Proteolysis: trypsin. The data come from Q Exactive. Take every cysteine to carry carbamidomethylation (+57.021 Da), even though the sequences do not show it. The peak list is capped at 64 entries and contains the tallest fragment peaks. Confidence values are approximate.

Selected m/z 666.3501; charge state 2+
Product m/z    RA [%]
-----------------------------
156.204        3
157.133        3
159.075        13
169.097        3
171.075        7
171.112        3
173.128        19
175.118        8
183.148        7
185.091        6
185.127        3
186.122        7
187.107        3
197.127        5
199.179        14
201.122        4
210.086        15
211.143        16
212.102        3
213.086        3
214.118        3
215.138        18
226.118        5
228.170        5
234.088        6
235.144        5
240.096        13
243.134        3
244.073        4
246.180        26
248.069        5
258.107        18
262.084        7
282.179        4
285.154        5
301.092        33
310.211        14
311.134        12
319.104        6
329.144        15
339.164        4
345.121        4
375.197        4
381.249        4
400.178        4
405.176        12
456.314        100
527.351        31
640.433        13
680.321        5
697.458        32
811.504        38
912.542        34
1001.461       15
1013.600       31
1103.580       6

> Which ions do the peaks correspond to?
157.133 [internal LA-CO], 159.075 [b2], 169.097 [internal AP], 171.112 [internal GL], 183.148 [internal PL-CO], 185.127 [internal LA], 211.143 [internal PL], 228.170 [y2-H2O], 234.088 [internal CT-CO], 244.073 [internal CT-H2O], 246.180 [y2], 248.069 [internal SC], 262.084 [internal CT], 282.179 [internal LAP], 285.154 [internal NGL], 301.092 [b3-H2O], 310.211 [internal PLV], 319.104 [b3], 381.249 [internal APLV], 456.314 [y4], 527.351 [y5], 640.433 [y6], 697.458 [y7], 811.504 [y8], 912.542 [y9], 1013.600 [y10]

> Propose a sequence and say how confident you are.
ASCTTNGLAPLVK 99%

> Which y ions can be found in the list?
y2, y4, y5, y6, y7, y8, y9 and y10.

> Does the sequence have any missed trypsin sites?
No missed cleavages.